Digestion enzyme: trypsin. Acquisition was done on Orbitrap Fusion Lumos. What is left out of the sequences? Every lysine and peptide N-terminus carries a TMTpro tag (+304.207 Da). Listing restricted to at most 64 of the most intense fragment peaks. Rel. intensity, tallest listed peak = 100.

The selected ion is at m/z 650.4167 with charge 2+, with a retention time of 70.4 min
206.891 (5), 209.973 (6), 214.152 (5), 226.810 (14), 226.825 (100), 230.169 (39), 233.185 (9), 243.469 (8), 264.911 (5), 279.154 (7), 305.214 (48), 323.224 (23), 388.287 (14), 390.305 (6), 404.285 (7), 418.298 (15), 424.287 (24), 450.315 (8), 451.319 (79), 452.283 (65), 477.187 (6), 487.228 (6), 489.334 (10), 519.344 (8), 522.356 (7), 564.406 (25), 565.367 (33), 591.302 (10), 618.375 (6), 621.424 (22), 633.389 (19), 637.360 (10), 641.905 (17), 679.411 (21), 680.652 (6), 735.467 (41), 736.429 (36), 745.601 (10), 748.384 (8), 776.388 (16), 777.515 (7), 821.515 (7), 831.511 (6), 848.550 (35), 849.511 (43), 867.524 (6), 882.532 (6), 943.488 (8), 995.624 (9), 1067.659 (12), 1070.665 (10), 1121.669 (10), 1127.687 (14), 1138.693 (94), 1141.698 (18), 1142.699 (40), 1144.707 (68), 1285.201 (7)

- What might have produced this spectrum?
  FIGGGLK
Probability correct: 0.95

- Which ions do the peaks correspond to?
  y1 = 451.32, b1 = 452.28, cleaved tag = 305.21, b6 = 849.51, y5 = 735.47, b5 = 736.43, y6 = 848.55, b2 = 565.37, y2 = 564.41, a1 = 424.29, y3 = 621.42, b4 = 679.41, p-17^2+ = 641.91, a6 = 821.52, b6-18 = 831.51

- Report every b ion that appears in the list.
  b1, b2, b4, b5 and b6.

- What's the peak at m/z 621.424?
  The peak at m/z 621.424 comes from y3, that is, the last 3 residues (GLK), charge 1+.

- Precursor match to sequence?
  The calculated m/z is 650.4177, so the error is -1.5 ppm.

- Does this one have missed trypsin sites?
  Missed cleavages: none.